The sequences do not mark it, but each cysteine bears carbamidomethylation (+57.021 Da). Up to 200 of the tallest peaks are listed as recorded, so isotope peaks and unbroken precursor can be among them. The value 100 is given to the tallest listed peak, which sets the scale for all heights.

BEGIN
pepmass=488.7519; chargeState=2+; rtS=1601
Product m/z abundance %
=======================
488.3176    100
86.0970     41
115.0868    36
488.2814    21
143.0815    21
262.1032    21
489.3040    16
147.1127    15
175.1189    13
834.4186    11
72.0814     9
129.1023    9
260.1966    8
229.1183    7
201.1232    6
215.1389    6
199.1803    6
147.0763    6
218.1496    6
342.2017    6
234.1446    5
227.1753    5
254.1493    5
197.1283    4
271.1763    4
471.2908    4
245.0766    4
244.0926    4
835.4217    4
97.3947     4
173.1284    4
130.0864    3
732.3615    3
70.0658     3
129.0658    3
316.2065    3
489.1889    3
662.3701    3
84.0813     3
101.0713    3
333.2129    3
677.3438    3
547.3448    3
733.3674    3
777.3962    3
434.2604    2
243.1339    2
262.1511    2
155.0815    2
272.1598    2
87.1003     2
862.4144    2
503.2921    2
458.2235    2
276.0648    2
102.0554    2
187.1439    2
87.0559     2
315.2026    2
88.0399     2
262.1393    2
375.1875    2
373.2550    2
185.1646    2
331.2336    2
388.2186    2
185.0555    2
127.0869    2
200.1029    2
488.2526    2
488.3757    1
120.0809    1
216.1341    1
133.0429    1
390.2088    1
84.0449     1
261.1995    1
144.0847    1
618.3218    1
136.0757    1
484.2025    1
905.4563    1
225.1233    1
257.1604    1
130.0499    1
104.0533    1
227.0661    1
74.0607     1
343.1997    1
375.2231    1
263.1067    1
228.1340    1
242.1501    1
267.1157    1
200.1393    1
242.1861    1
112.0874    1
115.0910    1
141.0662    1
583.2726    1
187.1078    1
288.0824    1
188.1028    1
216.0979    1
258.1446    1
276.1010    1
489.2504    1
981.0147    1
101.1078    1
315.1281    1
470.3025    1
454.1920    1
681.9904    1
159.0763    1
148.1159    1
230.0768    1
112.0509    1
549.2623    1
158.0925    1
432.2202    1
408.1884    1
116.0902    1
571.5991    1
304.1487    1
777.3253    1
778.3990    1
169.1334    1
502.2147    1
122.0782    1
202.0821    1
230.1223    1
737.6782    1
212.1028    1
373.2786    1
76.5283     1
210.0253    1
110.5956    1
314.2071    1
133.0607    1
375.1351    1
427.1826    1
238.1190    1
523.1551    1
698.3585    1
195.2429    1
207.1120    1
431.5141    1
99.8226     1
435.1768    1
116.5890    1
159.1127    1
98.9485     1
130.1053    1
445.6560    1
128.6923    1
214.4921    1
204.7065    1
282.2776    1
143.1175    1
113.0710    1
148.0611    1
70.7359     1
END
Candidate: AAGDDLTVSK, secure
Theoretical neutral mass: 975.4873 Da
Error: +2.0 ppm
Share of listed intensity explained: 40%
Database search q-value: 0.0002
Precursor neutral mass: 975.489 Da
Order taken from the database: none
Ion assignments:
147.1127,y1
234.1446,y2
333.2129,y3
434.2604,y4
547.3448,y5
662.3701,y6
777.3962,y7
834.4186,y8
905.4563,y9
143.0815,b2
200.1029,b3
315.1281,b4
129.1023,y1-H2O
130.0864,y1-NH3
216.1341,y2-H2O
315.2026,y3-H2O
115.0868,a2
101.0713,int. AG-CO
129.0658,int. AG
159.1127,int. VS-CO
173.1284,int. TV-CO
187.1078,int. VS
187.1439,int. LT-CO
197.1283,int. LT-H2O
201.1232,int. TV
215.1389,int. LT
229.1183,int. DL
244.0926,int. AGD
288.0824,int. GDD
314.2071,int. LTV
72.0814,immonium V
74.0607,immonium T
84.0813,immonium K-NH3
86.0970,immonium L/I
88.0399,immonium D
101.1078,immonium K
87.1003,immonium L/I isotope
116.0902,a2 isotope
130.1053,y1-H2O isotope
144.0847,b2 isotope
148.1159,y1 isotope
230.1223,int. DL isotope
778.3990,y7 isotope
835.4217,y8 isotope

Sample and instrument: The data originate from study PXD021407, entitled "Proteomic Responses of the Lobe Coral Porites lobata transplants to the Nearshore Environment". Origin (species): Porites lobata. Conditions of this sample: material: coral fragment; extract: host S9 post-mitochondrial protein fraction, tryptic digest. For digestion, trypsin was used. Which instrument and fragmentation? Q Exactive and HCD.